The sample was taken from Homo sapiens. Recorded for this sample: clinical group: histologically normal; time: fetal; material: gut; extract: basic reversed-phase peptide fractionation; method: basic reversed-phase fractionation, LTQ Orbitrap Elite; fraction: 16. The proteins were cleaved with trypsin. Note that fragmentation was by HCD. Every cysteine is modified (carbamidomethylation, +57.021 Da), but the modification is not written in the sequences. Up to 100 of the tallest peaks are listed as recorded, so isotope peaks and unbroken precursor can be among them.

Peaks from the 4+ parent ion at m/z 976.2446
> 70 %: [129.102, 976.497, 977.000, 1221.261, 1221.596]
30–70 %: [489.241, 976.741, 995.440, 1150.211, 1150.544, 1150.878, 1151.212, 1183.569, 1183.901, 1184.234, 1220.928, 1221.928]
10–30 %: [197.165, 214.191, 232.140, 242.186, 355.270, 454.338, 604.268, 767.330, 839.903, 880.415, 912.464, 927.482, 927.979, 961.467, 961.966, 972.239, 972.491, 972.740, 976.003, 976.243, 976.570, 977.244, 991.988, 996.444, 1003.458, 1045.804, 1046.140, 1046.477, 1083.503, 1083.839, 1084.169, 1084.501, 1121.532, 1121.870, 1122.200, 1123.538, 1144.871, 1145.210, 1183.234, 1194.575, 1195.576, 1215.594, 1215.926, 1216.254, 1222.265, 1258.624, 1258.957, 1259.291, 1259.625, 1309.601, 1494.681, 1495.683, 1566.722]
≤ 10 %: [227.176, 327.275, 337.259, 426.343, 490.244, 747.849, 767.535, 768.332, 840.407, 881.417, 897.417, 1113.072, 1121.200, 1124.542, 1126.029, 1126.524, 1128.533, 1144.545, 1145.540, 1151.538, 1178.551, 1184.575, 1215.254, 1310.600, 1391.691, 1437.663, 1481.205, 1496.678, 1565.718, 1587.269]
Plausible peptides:
#1 KILVSLLQANRNEGDDVDKDLAGQDAKDLYDAGEGR, probability 0.99
Modifications: none
Explained intensity: 78%
Cleavages seen: 23 of 35
Protein match: Annexin A13 (ANXA13, P27216)
Observed mass: 3900.949 Da
Interpreted peaks:
a2+ 214.191
int. IL 227.176
y2+ 232.140
b2+ 242.186
a3+ 327.275
b3-H2O+ 337.259
b3+ 355.270
a4+ 426.343
b4+ 454.338
y5+ 489.241
y5+ 13C 490.244
y6+ 604.268
y14++ 747.849
y7+ 767.330
b7+ 767.535
y7+ 13C 768.332
y16++ 839.903
y16++ 13C 840.407
y8+ 880.415
y8+ 13C 881.417
y17++ 897.417
y18++ 961.467
y18++ 13C 961.966
p++++ 976.243
p++++ 13C 976.497
p++++ 13C2 976.741
p++++ 13C3 977.000
y9+ 995.440
y9+ 13C 996.444
y29+++ 1045.804
y29+++ 13C 1046.140
y29+++ 13C2 1046.477
y30+++ 1083.503
y30+++ 13C 1083.839
y30+++ 13C2 1084.169
y30+++ 13C3 1084.501
y31+++ 1121.200
y31+++ 13C 1121.532
y31+++ 13C2 1121.870
y31+++ 13C3 1122.200
y10+ 1123.538
y10+ 13C 1124.542
y21++ 1126.029
y21++ 13C 1126.524
y32+++ 1150.211
y32+++ 13C 1150.544
y32+++ 13C2 1150.878
y32+++ 13C3 1151.212
y33+++ 1183.234
y33+++ 13C 1183.569
y33+++ 13C2 1183.901
y33+++ 13C3 1184.234
y11+ 1194.575
y11+ 13C 1195.576
y34+++ 1220.928
y34+++ 13C 1221.261
y34+++ 13C2 1221.596
y34+++ 13C3 1221.928
y35+++ 1258.624
y35+++ 13C 1258.957
y35+++ 13C2 1259.291
y35+++ 13C3 1259.625
y12+ 1309.601
y12+ 13C 1310.600
y13+ 1437.663
y14+ 1494.681
y14+ 13C 1495.683
y14+ 13C2 1496.678
y15+ 1565.718
y15+ 13C 1566.722